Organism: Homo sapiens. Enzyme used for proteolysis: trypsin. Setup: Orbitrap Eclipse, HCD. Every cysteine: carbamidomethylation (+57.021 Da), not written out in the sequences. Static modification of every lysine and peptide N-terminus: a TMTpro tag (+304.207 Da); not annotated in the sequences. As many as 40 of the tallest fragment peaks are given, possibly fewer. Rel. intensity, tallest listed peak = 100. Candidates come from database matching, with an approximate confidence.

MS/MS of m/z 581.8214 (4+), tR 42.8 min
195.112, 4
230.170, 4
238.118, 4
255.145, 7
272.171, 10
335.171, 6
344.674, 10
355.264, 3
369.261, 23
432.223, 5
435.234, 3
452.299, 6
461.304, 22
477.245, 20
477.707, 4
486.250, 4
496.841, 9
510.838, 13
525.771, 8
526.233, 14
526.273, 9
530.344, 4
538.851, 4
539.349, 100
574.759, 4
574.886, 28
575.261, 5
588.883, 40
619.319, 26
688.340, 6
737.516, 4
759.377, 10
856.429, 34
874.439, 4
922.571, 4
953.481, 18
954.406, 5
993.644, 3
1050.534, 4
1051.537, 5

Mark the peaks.
272.171 y2 +PR, 435.234 y3 +Y, 619.319 y5 +PS, 954.406 y8 +PAS(+79.97), 477.707 y8^2+, 526.233 y9^2+ +P, 574.759 y10^2+ +P, 737.516 b1 +K, 369.261 b1^2+, 461.304 b3^2+ +PS, 510.838 b4^2+ +V, 539.349 b5^2+ +G, 588.883 b6^2+ +V, 255.145 y2-17, 688.340 y6-98, 344.674 y6-98^2+, 759.377 y7-98, 856.429 y8-98, 953.481 y9-98, 477.245 y9-98^2+, 1050.534 y10-98, 525.771 y10-98^2+, 452.299 b3-18^2+, 530.344 b5-18^2+, 195.112 internal-PP, 526.273 y10-98^2+ M+1, 575.261 y10^2+ M+1, 1051.537 y10-98 M+1

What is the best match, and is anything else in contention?
#1 KPSVGVPPPAS(+79.97)PSYPR [firm]

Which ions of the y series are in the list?
y2, y3, y5, y8, y9 and y10.

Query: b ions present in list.
b1, b3, b4, b5 and b6.